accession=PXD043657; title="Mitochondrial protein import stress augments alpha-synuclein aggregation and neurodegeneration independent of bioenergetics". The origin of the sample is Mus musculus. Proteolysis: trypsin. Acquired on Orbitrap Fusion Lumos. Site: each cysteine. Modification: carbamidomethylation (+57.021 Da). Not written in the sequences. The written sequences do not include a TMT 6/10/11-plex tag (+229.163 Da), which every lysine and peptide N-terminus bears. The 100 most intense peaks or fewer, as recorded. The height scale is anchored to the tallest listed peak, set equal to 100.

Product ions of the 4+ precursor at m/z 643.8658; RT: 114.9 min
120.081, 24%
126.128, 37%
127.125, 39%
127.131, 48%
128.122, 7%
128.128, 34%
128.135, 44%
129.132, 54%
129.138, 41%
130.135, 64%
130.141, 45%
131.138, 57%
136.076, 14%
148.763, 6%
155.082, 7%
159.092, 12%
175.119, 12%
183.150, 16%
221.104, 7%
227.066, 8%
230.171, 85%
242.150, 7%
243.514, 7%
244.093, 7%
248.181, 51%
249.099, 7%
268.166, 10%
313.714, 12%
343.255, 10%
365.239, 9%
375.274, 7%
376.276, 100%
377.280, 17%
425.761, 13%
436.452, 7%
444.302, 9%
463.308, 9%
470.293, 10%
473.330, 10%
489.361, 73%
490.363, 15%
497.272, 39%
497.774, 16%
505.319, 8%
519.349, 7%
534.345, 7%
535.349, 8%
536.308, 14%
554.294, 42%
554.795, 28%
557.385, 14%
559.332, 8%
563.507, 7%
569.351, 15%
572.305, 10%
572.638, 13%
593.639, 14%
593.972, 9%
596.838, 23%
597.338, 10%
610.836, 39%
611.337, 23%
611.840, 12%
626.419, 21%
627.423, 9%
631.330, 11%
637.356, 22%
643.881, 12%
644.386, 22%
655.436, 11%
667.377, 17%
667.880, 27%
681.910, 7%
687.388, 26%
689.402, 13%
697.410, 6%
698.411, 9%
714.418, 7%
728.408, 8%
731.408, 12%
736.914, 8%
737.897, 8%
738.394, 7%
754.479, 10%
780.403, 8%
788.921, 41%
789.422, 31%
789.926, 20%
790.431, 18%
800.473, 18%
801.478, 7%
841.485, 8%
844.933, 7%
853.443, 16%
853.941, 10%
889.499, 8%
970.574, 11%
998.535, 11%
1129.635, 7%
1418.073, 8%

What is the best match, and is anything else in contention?
TRPFFDNLLQDELQHLK (99%)

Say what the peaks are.
376.276: y1, 489.361: y2, 626.419: y3, 313.714: y3++, 754.479: y4, 497.272: b6++, 554.294: b7++, 610.836: b8++, 667.377: b9++, 731.408: b10++, 788.921: b11++, 853.443: b12++, 667.880: y9-H2O++, 470.293: b2-NH3, 714.418: b4-NH3, 780.403: b11-NH3++, 844.933: b12-NH3++, 242.150: int(LQ), 244.093: int(QD), 120.081: imm. F, 230.171: tag ion, 126.128: reporter ion, 127.125: reporter ion, 127.131: reporter ion, 128.122: reporter ion, 128.128: reporter ion, 128.135: reporter ion, 129.132: reporter ion, 129.138: reporter ion, 130.135: reporter ion, 130.141: reporter ion, 131.138: reporter ion, 377.280: y1 M+1, 490.363: y2 M+1, 497.774: b6++ M+1, 554.795: b7++ M+1, 611.337: b8++ M+1, 611.840: b8++ M+2, 627.423: y3 M+1, 789.422: b11++ M+1, 789.926: b11++ M+2, 790.431: b11++ M+3, 853.941: b12++ M+1

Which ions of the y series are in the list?
y1, y2, y3 and y4.

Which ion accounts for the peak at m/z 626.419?
m/z 626.419 = y3; the last 3 residues (HLK), charge 1+.

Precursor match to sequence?
The error is +4.9 ppm relative to the theoretical m/z of 643.8627.